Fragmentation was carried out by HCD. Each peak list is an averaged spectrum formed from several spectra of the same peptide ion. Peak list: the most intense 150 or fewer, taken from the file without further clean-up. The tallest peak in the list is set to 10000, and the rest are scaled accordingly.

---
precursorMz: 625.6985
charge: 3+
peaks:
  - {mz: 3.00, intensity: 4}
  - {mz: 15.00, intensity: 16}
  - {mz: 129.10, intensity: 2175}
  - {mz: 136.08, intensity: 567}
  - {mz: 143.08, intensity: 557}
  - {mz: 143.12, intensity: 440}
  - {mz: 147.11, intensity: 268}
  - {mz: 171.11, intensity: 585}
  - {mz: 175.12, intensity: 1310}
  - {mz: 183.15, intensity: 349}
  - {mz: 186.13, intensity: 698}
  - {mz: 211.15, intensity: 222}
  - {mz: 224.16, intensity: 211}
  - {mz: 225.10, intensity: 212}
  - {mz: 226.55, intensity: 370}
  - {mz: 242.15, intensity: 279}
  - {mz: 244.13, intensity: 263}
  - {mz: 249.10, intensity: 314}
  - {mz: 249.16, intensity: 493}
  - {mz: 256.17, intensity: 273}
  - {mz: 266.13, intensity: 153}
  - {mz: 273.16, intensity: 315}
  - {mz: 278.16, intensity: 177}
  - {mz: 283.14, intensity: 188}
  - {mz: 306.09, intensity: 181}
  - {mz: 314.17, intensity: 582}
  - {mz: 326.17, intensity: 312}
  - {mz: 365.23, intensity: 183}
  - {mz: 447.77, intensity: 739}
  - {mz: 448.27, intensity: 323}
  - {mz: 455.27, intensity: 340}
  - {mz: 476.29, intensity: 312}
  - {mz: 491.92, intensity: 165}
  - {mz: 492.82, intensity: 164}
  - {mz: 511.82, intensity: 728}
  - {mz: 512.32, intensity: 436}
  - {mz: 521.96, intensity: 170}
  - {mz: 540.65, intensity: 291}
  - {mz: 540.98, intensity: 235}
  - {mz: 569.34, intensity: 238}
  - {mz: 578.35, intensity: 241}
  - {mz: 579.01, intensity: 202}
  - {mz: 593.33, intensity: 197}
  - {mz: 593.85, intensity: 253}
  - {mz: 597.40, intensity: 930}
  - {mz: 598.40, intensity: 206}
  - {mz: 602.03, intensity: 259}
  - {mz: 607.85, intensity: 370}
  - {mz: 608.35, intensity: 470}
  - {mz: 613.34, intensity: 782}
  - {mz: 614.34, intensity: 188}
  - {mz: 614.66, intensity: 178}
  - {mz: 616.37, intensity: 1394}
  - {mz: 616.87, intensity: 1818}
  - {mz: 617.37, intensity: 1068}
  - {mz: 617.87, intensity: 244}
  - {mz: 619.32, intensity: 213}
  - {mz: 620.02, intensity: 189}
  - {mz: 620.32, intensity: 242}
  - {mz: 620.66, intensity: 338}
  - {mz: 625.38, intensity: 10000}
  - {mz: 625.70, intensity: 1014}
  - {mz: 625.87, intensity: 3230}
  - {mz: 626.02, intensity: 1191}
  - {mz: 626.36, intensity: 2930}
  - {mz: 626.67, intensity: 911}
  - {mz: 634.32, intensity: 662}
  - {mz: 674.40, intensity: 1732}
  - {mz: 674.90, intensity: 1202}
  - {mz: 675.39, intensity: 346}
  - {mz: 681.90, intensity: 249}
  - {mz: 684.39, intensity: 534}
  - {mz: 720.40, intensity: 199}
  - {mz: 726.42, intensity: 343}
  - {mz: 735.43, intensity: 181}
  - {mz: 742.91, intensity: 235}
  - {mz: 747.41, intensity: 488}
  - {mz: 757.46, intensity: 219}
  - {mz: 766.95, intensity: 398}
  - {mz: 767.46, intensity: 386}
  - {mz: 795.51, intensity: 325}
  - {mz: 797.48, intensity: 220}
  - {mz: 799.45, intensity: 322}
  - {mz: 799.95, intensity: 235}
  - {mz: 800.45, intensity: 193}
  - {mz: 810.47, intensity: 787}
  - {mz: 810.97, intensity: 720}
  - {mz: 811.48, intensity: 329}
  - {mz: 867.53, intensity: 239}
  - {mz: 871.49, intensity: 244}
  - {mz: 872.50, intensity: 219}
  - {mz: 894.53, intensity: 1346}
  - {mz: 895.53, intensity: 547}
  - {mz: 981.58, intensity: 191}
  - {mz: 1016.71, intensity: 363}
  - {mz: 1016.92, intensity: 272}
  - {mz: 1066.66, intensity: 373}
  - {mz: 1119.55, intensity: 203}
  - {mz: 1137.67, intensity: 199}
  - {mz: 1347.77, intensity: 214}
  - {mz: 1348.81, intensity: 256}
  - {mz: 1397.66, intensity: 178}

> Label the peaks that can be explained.
* 175.12 = y1 +R
* 476.29 = y4 +SLT
* 613.34 = y5 +H
* 684.39 = y6 +A
* 797.48 = y7 +L
* 894.53 = y8 +P
* 447.77 = y8++
* 511.82 = y9++ +K
* 1347.77 = y12 +PLD
* 674.40 = y12++
* 766.95 = y14++ +GK
* 810.47 = y15++ +S
* 540.65 = y15+++
* 578.35 = y16+++ +L
* 602.03 = y17+++ +A
* 143.08 = b2 +AA
* 256.17 = b3 +L
* 981.58 = b10
* 186.13 = y3-H2O++
* 616.87 = y11-H2O++
* 608.35 = b7-NH3
* 620.02 = precursor-NH3+++
* 625.70 = precursor+++
* 183.15 = int PL-CO
* 211.15 = int PL
* 225.10 = int HS
* 244.13 = int DK
* 273.16 = int SGK
* 326.17 = int PLD
* 448.27 = y8++ M+1
* 512.32 = y9++ M+1
* 540.98 = y15+++ M+1
* 614.34 = y5 M+1
* 617.37 = y11-H2O++ M+1
* 617.87 = y11-H2O++ M+2
* 674.90 = y12++ M+1
* 675.39 = y12++ M+2
* 767.46 = y14++ M+1
* 810.97 = y15++ M+1
* 811.48 = y15++ M+2
* 895.53 = y8 M+1

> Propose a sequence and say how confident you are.
AALSGKPLDKPLAHSLTR, probability 99%